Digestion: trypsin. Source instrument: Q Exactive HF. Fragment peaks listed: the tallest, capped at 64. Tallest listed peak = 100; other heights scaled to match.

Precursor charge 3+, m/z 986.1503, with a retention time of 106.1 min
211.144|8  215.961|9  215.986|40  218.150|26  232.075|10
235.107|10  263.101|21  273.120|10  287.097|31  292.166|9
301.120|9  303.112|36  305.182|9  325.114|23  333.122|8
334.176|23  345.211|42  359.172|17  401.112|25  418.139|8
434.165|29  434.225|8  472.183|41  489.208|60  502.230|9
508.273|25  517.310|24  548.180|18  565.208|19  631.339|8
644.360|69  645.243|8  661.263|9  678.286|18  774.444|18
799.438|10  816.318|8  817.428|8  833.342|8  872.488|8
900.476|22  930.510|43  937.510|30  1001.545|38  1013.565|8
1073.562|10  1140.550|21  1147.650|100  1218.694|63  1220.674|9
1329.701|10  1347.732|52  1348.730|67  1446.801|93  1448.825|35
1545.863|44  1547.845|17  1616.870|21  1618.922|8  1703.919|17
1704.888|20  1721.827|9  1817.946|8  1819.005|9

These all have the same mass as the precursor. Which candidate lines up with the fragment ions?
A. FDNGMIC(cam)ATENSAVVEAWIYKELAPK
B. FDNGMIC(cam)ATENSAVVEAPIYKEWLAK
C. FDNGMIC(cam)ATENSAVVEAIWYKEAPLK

B

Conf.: firm, 99%
What each peak is:
218.150	y2
517.310	y4
774.444	y6
937.510	y7
1147.650	y9
1218.694	y10
1347.732	y11
1446.801	y12
1545.863	y13
1703.919	y15
1817.946	y16
263.101	b2
434.165	b4
565.208	b5
678.286	b6
1329.701	y11-H2O
900.476	y16-H2O++
548.180	b5-NH3
661.263	b6-NH3
235.107	a2
211.144	PI internal
232.075	C(cam)A internal
273.120	NSA internal
287.097	DNG internal
292.166	YK internal
303.112	NGM internal
333.122	C(cam)AT internal
418.139	DNGM internal
631.339	PIYKE internal
1348.730	y11 isotope
Probably co-isolated: LGYVSLEFAQQSNDDYLLTYKYPTK, charge 3, m/z 986.16; its peaks: b3 334.176, y3 345.211, y4 508.273, y8 1013.565